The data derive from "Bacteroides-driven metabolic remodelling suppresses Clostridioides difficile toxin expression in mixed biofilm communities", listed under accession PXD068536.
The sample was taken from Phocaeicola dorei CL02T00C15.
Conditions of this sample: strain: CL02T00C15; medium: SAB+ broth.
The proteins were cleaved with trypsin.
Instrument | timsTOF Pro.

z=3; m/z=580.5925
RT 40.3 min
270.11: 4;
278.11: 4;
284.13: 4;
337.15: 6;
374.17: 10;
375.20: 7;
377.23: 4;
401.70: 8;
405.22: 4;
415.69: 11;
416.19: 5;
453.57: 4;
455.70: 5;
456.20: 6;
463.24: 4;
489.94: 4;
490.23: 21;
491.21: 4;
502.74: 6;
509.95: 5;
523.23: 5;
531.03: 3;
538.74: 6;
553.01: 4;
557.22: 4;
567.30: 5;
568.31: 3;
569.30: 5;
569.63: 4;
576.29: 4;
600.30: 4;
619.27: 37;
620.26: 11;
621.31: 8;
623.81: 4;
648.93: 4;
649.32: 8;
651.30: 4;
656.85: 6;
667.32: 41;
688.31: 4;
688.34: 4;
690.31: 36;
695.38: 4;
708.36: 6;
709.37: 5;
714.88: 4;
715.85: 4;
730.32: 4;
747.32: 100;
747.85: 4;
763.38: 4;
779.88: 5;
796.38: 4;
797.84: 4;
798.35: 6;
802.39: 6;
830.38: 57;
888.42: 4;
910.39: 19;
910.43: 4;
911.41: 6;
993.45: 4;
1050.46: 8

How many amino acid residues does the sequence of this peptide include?
The peptide is 15 residues long.

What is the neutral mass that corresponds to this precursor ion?
Take the m/z, subtract 1.00728, multiply what remains by 3, and you get 1738.756 Da.

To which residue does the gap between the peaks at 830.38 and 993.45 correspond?
Spacing 163.07 -> tyrosine (Y), residue mass 163.06.

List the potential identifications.
#1 PHGLFDYYGAEDAER - 0.99

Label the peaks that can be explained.
374.17 is y7++; 375.20 is y3; 377.23 is a4; 405.22 is b4; 415.69 is b7++; 455.70 is y8++; 490.23 is y4; 619.27 is y5; 649.32 is b6-H2O; 667.32 is b6; 690.31 is y6; 747.32 is y7; 802.39 is a7; 830.38 is b7; 910.39 is y8; 993.45 is b8; 1050.46 is b9

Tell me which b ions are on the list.
b4, b6, b7, b8 and b9.

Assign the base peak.
What appears at m/z 747.32 is y7, namely the last 7 residues (GAEDAER), charge 1+.

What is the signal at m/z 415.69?
m/z 415.69 = b7++; the first 7 residues (PHGLFDY), charge 2+.

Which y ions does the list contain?
y3, y4, y5, y6, y7 and y8.